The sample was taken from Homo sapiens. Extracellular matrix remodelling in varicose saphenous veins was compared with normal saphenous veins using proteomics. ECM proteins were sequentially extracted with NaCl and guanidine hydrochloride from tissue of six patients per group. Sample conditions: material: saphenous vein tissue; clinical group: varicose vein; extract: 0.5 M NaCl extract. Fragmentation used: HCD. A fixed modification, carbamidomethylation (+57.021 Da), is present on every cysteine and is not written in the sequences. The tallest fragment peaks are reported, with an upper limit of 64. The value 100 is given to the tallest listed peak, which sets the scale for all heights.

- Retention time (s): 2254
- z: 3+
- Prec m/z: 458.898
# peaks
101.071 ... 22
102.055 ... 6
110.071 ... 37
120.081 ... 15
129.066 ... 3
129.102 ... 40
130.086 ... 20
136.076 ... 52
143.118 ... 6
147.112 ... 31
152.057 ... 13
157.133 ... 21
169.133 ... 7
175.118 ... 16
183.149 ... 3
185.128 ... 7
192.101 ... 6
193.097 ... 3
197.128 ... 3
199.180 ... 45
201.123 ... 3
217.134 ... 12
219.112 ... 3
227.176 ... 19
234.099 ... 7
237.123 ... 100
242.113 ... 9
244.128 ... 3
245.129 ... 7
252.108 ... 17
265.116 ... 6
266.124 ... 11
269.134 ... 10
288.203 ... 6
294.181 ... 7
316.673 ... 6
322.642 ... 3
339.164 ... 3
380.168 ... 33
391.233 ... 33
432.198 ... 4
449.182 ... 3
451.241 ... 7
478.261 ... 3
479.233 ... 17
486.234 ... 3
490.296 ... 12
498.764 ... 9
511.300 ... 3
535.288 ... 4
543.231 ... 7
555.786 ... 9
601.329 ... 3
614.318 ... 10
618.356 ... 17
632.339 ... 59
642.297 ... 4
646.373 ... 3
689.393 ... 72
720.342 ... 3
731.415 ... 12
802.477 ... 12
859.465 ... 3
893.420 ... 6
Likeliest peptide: TYGGHQVPGSPFK 0.99
Share of listed intensity explained: 60%
Source protein: Filamin-A (FLNA, P21333)
Position in protein: 1427-1439
Species: Homo sapiens
Stretches of unproven order: T1-Y2
Labelled peaks:
101.071 → imm Q
110.071 → imm H
120.081 → imm F
129.102 → y1-H2O+
130.086 → y1-NH3+
136.076 → imm Y
147.112 → y1+
169.133 → int(VP-CO)
197.128 → int(VP)
217.134 → int(PF-CO)
237.123 → a2+
242.113 → int(PGS)
245.129 → int(PF)
252.108 → int(GGH)
265.116 → b2+
266.124 → int(HQ)
294.181 → y2+
316.673 → y6++
322.642 → b6++
339.164 → int(PGSP)
380.168 → int(GGHQ)
391.233 → y3+
478.261 → y4+
486.234 → int(PGSPF)
498.764 → y9++
535.288 → y5+
555.786 → y11++
632.339 → y6+
859.465 → y8+